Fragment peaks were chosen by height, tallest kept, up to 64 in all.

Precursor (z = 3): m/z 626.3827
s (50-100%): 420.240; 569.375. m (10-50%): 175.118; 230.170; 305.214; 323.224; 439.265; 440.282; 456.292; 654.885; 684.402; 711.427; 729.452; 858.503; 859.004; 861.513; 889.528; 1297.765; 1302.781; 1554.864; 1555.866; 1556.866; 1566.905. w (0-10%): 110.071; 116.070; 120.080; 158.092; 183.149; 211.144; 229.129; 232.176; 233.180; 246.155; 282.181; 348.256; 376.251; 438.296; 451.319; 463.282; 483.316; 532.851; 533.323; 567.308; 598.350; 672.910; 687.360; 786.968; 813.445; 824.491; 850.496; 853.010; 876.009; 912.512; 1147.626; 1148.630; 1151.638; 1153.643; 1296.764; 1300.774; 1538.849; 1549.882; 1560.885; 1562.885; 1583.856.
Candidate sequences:
  [TMTpro]-DLK[TMTpro]VEDIPLAR (confidence 99%)
Modified residues: a TMTpro tag on the N-terminus and a TMTpro tag on K3
Explained intensity: 48%
Backbone bonds with an ion: 9 of 10
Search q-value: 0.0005
From protein: Apolipoprotein B-100 (APOB, P04114)
Position in protein: 2695-2705
Neutral mass: 1876.126 Da
Peaks accounted for: 158.09: y(1)-NH3; 175.12: y(1); 183.15: int(IP-CO); 211.14: int(IP); 229.13: y(2)-NH3; 246.16: y(2); 282.18: int(PLA); 305.21: whole tag; 420.24: b(1); 439.27: y(4)-NH3; 456.29: y(4); 483.32: b(3)++; 532.85: b(4)++; 533.32: b(2); 569.38: y(5); 654.89: b(6)++; 672.91: y(9)++; 684.40: y(6); 711.43: b(7)++; 729.45: y(10)++; 813.45: y(7); 912.51: y(8)

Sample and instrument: The sample was sourced from Homo sapiens. Protein cleavage by trypsin. How were the spectra acquired? On Orbitrap Exploris 480, using HCD.